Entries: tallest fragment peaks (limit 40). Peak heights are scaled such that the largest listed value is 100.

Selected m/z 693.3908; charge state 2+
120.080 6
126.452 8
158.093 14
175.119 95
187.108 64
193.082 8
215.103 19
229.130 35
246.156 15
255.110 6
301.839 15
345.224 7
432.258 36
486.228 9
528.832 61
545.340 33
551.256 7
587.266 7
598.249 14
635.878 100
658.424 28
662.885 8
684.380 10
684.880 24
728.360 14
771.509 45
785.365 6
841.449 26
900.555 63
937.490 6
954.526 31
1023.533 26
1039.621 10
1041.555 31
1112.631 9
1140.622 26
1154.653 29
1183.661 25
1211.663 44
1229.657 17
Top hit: DVDRELLLSVAR
Posterior probability: 99%
Elemental formula: C59H104N18O20; Monoisotopic mass: 1384.7674 Da; Intensity explained: 89%; Cleavages seen: 11 of 11; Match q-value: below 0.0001; Species: Sordaria macrospora; Observed mass: 1384.767 Da; Residues whose order the peaks leave open: none
Fragment ions: y11²⁺ 635.878, y1 175.119, a2 187.108, y8 900.555, y9²⁺ 528.832, y7 771.509, b11 1211.663, y4 432.258, y2-NH3 229.130, y5 545.340, b9 1041.555, b8 954.526, y10-NH3 1154.653, y6 658.424, b7 841.449, b10 1140.622, a11 1183.661, precursor-NH3²⁺ 684.880, b2 215.103, y2 246.156, b6 728.360, y1-NH3 158.093, b5-NH3 598.249, y9-NH3 1039.621, precursor-H2O²⁺ 684.380, b4 486.228, a10 1112.631, y3 345.224, b8-NH3 937.490

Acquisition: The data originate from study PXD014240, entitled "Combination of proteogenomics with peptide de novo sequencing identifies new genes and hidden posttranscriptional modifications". The sample was obtained from Sordaria macrospora. Conditions of this sample: strain: R19027 (wild type); genotype: wild type; genome: PRJNA391581; material: mycelium; time: 7 days; medium: BMM liquid medium; method: trypsin digestion, pH 8. The proteins had been digested by trypsin.